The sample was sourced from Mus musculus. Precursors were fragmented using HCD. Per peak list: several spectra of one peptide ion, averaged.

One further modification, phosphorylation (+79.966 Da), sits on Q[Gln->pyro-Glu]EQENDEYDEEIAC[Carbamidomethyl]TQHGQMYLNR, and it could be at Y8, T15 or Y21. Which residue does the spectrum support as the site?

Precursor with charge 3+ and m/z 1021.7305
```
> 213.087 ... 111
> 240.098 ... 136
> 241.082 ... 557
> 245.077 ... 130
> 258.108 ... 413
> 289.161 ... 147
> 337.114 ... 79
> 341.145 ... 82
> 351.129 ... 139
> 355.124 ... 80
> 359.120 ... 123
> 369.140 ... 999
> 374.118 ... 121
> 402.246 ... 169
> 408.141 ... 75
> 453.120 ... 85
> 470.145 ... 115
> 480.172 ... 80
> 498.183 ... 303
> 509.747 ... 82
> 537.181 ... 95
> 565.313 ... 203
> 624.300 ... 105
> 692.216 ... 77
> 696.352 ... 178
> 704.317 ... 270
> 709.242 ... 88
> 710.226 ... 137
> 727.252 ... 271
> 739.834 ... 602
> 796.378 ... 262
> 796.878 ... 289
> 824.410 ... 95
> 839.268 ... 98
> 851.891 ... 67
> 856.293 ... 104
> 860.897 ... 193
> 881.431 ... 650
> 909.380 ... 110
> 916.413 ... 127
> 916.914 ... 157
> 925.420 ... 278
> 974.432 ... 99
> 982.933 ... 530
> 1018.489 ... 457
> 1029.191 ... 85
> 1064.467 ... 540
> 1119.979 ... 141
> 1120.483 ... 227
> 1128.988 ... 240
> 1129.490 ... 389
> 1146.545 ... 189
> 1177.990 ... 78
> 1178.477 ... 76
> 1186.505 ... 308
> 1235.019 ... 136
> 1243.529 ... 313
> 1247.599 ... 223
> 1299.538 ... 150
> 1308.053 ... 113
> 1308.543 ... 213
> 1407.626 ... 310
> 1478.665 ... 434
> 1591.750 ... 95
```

The ions y12 2+ at 739.834, y16 2+ at 982.933 and y12 at 1478.665 fit Y8 and not T15. Fits Y8, not Y21: y12 2+ at 739.834, y7 at 881.431 and y16 2+ at 982.933. site: Y8 | peptide: Q[Gln->pyro-Glu]EQENDEY[Phospho]DEEIAC[Carbamidomethyl]TQHGQMYLNR.

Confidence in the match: confident, 99%
Peaks accounted for:
213.09	a2
240.10	int. EQ-H2O
241.08	b2
245.08	int. DE
258.11	int. EQ
289.16	y2
341.15	a3
351.13	b3-H2O
359.12	int. END
369.14	b3
374.12	int. DEE
402.25	y3
480.17	b4-H2O
498.18	b4
509.75	y8 2+
565.31	y4
624.30	y10 2+
696.35	y5
704.32	y11 2+
709.24	b6-H2O
710.23	b6-NH3
727.25	b6
739.83	y12 2+
796.38	y13 2+
796.88	y13 2+ isotope
824.41	y6
839.27	b7-NH3
851.89	y14-H2O 2+
856.29	b7
860.90	y14 2+
881.43	y7
916.41	y15-H2O 2+
916.91	y15-NH3 2+
925.42	y15 2+
982.93	y16 2+
1018.49	y8
1146.55	y9
1247.60	y10
1407.63	y11
1478.67	y12
1591.75	y13